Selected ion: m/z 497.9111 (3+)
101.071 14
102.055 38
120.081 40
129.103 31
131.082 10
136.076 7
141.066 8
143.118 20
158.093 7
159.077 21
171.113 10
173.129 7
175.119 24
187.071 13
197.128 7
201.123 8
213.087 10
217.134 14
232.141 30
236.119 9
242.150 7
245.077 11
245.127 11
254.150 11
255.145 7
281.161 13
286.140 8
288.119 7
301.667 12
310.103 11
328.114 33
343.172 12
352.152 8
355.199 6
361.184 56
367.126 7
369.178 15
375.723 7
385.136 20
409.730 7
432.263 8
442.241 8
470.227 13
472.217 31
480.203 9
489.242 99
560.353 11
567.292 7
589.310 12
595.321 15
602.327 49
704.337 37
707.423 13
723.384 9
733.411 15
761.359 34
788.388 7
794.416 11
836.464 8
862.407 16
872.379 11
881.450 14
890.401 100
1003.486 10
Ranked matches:
  GERVFDGELQEGR - 0.99
Mass error: +0.1 ppm
Explained intensity: 61%
Bonds covered: 11 of 12
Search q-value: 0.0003
Observed mass: 1490.711 Da
Specificity: one end was not made by the enzyme
Peak annotations: 175.119 = y1 +R, 232.141 = y2 +G, 361.184 = y3 +E, 489.242 = y4 +Q, 245.127 = y4^2+, 602.327 = y5 +L, 301.667 = y5^2+, 788.388 = y7 +GE, 187.071 = b2 +GE, 343.172 = b3 +R, 442.241 = b4 +V, 589.310 = b5 +F, 704.337 = b6 +D, 761.359 = b7 +G, 890.401 = b8 +E, 1003.486 = b9 +L, 158.093 = y1-17, 472.217 = y4-17, 236.119 = y4-18^2+, 159.077 = a2, 862.407 = a8, 242.150 = internal-LQ, 101.071 = immonium Q, 102.055 = immonium E, 120.081 = immonium F

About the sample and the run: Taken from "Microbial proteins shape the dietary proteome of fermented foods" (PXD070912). Conditions of this sample: material: tempeh; extract: SDS lysate, S-Trap tryptic peptides. Protease for the digest: trypsin. Tandem mass spectra were obtained on Orbitrap Exploris 480 by means of HCD fragmentation.